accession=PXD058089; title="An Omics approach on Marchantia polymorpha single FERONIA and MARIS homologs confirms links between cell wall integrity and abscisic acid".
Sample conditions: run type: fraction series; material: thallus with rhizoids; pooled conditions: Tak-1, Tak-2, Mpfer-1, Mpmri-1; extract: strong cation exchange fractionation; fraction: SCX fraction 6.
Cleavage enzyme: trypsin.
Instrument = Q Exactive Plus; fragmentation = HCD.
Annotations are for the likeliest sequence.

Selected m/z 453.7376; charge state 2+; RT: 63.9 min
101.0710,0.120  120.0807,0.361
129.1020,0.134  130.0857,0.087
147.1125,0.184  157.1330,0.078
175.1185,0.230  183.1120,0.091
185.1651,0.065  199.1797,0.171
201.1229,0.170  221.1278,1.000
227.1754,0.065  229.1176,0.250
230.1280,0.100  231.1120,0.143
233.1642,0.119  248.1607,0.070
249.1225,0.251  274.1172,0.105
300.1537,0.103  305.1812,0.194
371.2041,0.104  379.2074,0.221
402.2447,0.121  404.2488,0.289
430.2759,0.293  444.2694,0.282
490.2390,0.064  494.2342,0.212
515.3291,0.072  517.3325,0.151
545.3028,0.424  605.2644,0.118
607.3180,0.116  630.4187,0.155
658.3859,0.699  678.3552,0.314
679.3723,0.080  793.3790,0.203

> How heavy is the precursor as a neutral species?
M = (m/z − 1.00728) × 2 = 905.461 Da.

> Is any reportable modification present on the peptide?
Negative.

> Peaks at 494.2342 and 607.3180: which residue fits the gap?
The spacing of 113.0838 matches leucine or isoleucine (L/I), whose residue mass is 113.0841.

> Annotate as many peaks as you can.
mz,ion
120.0807,immonium F
175.1185,y1
201.1229,a2
229.1176,b2
300.1537,b3
379.2074,y3
494.2342,y4
607.3180,y5
678.3552,y6
793.3790,y7

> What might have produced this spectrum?
- LDAIDFGR (99%)
Probably mixed in: QFLIVGTK, 2+, precursor 453.28. Ions: y1 147.1125, y2 248.1607, y3 305.1812, y4 404.2488, y5 517.3325, y6 630.4187, b6 658.3859